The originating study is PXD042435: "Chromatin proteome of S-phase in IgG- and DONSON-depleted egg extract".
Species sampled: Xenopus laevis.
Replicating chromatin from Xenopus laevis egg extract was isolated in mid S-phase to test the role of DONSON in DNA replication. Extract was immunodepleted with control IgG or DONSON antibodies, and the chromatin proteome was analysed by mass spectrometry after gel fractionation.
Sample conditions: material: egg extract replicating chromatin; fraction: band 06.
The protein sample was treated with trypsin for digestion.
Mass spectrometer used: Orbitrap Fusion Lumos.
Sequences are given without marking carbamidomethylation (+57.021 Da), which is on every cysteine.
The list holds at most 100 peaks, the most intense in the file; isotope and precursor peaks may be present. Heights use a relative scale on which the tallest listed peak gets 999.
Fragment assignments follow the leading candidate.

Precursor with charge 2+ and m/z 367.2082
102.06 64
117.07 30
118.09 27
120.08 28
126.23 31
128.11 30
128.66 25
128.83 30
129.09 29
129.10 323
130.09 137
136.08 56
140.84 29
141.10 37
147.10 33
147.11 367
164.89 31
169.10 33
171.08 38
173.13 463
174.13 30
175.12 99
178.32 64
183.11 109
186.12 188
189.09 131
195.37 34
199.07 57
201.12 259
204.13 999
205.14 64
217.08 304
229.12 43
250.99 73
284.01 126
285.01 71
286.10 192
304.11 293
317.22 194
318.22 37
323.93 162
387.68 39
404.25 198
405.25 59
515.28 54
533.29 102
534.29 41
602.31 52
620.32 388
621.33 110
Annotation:
147.11  y1 +K
204.13  y2 +G
317.22  y3 +L
404.25  y4 +S
533.29  y5 +E
620.32  y6 +S
201.12  b2 +IS
129.10  y1-H2O
130.09  y1-NH3
186.12  y2-H2O
515.28  y5-H2O
183.11  b2-H2O
173.13  a2
189.09  int(SE-CO)
199.07  int(SE-H2O)
217.08  int(SE)
286.10  int(SES-H2O)
304.11  int(SES)
102.06  Imm-E
174.13  a2 M+1
205.14  y2 M+1
318.22  y3 M+1
405.25  y4 M+1
621.33  y6 M+1
Top hit: ISESLGK
Assignment confidence: 0.98
Mods: none
Error: +0.1 ppm
Cleavages seen: 6 of 6
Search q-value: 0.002
Observed mass: 732.402 Da
Residues the ladder does not order: none